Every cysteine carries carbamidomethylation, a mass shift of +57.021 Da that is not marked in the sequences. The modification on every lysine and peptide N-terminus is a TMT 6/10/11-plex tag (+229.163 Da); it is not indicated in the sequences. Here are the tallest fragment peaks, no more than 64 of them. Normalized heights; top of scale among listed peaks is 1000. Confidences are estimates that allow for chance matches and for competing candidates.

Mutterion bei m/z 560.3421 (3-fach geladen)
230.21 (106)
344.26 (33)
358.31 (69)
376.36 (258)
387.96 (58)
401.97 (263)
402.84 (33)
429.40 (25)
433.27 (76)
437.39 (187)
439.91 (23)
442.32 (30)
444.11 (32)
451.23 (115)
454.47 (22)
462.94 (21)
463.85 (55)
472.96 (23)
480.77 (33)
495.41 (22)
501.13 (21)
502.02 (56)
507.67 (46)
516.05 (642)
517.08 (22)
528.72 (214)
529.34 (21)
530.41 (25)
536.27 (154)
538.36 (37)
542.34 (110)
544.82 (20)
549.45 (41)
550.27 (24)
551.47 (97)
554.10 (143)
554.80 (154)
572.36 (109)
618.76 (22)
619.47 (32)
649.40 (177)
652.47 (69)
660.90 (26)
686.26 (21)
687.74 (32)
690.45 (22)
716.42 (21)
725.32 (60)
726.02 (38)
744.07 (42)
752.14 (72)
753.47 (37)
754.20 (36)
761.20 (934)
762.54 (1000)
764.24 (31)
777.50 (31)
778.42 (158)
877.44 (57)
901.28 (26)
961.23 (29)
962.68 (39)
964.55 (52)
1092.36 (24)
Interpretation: KQSVELCK
Confidence: firm, 99%
Intensity explained: 32%; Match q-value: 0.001; Precursor neutral mass: 1678.004 Da; Stretches of unproven order: K1-Q2
Peak identities: 516.05 (b5^2+) | 401.97 (b3^2+) | 376.36 (y1) | 649.40 (y3) | 778.42 (y4) | 536.27 (y2) | 451.23 (b4^2+) | 572.36 (b6^2+) | 652.47 (b7^2+) | 877.44 (y5) | 964.55 (y6)

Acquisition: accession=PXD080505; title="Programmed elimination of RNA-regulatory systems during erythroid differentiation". Organisms in this study: Homo sapiens and Mus musculus. Sample details: material: sorted blood reticulocytes; method: TMT multiplexed, SPS-MS3 with FAIMS; fraction: BPRP fraction 01. The protein sample was treated with trypsin for digestion. The method of fragmentation was CID. The fragment scans are low resolution (about ±0.5 m/z).